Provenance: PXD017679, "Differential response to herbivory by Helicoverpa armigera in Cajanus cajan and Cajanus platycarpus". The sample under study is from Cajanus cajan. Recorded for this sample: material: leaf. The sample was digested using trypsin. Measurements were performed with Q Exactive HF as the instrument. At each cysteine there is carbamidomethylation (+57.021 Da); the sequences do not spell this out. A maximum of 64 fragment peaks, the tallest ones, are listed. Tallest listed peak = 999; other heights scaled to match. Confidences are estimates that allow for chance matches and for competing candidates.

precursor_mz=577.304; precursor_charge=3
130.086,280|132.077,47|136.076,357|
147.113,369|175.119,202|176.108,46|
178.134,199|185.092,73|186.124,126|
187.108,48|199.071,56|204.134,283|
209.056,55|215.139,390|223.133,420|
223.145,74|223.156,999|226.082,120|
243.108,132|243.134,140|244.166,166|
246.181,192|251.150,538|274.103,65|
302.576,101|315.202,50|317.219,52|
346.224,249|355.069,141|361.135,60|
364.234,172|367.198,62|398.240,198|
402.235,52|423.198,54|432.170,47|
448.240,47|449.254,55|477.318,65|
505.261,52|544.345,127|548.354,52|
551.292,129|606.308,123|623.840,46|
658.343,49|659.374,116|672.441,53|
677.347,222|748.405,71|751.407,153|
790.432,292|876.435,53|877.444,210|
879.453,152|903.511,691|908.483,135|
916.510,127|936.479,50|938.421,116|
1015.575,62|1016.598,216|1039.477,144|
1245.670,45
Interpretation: IENQTEVEDKGVAIGK
Reliability: firm, 99%
Formula: C73H124N20O28
Explained intensity: 22%
Bond coverage: 10 of 15
Protein's organism: Cajanus cajan
Measured neutral mass: 1728.890 Da
Matched peaks: {"147.113": "y1", "204.134": "y2", "317.219": "y3", "244.166": "y5++", "544.345": "y6", "672.441": "y7", "916.510": "y9", "1015.575": "y10", "1245.670": "y12", "243.134": "b2", "130.086": "y1-NH3", "186.124": "y2-H2O", "187.108": "y2-NH3", "215.139": "a2"}